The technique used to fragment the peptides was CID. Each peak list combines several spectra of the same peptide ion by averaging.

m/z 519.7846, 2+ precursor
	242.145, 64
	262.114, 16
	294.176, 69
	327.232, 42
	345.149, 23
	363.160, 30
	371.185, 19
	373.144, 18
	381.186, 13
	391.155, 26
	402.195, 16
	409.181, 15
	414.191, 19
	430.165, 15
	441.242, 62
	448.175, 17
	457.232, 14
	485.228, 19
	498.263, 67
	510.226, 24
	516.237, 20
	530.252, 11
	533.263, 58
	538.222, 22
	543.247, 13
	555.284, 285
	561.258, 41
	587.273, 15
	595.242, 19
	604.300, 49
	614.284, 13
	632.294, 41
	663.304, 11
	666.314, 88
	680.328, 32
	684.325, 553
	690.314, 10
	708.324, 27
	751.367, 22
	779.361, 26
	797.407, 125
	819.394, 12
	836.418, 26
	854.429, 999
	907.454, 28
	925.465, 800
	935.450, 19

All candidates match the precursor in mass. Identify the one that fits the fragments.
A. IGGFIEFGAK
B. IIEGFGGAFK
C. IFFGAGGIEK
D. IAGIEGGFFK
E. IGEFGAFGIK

Candidate D, IAGIEGGFFK. A count of matched b and y ions gives 1 for A, 2 for B, 1 for C, 9 for D and 2 for E.

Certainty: 0.99
Marked peaks:
294.176	y2
441.242	y3
498.263	y4
555.284	y5
684.325	y6
797.407	y7
854.429	y8
925.465	y9
242.145	b3
666.314	y6-18
836.418	y8-18
907.454	y9-18
262.114	int(GGF)
371.185	int(AGIE)
391.155	int(EGGF)
409.181	int(GGFF)